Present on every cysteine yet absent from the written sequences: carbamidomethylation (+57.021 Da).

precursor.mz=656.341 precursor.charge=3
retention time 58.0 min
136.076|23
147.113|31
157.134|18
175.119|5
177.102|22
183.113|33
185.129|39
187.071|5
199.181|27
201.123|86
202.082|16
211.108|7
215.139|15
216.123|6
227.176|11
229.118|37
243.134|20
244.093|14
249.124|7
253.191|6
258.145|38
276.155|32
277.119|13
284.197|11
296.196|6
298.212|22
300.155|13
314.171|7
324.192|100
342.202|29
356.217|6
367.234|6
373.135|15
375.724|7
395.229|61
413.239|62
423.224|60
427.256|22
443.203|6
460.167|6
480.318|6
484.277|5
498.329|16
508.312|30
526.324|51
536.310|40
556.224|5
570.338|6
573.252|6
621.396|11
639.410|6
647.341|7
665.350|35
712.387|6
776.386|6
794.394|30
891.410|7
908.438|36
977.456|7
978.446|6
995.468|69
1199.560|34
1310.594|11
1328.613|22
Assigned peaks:
- y1, 147.113
- y2, 276.155
- y3, 423.224
- y4, 536.310
- y5, 665.350
- y6, 794.394
- y7, 908.438
- y8, 995.468
- y10, 1199.560
- y11, 1328.613
- b2, 229.118
- b3, 342.202
- b4, 413.239
- b5, 526.324
- b6, 639.410
- y2-H2O, 258.145
- y5-H2O, 647.341
- y6-H2O, 776.386
- y7-NH3, 891.410
- y8-H2O, 977.456
- y8-NH3, 978.446
- y11-H2O, 1310.594
- b2-H2O, 211.108
- b3-H2O, 324.192
- b4-H2O, 395.229
- b5-H2O, 508.312
- b6-H2O, 621.396
- a2, 201.123
- a5, 498.329
- internal-LA-CO, 157.134
- internal-LA, 185.129
- internal-EG, 187.071
- internal-LI-CO, 199.181
- internal-SN, 202.082
- internal-IE-CO, 215.139
- internal-LI, 227.176
- internal-IE, 243.134
- internal-NE, 244.093
- internal-FE-CO, 249.124
- internal-FE, 277.119
- internal-VLA, 284.197
- internal-LAL, 298.212
- internal-IEG, 300.155
- internal-LIE, 356.217
- internal-NEE, 373.135
- internal-ALIE, 427.256
- internal-SNEE, 460.167
Sequences that fit:
* EVLALIEGFSNEELFEK: almost certain, 99%
Elemental formula: C90H139N19O30; Neutral mass: 1966.001 Da; Stretches of unproven order: E1-V2, G8-F9

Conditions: The sample: organism: SEM1b microbial consortium (Ruminiclostridium thermocellum, Coprothermobacter proteolyticus, Methanothermobacter thermautotrophicus and others); material: cells from culture; medium: spruce cellulose medium; time: 13 h. Digestion: trypsin. Acquisition details: instrument Q Exactive, fragmentation HCD.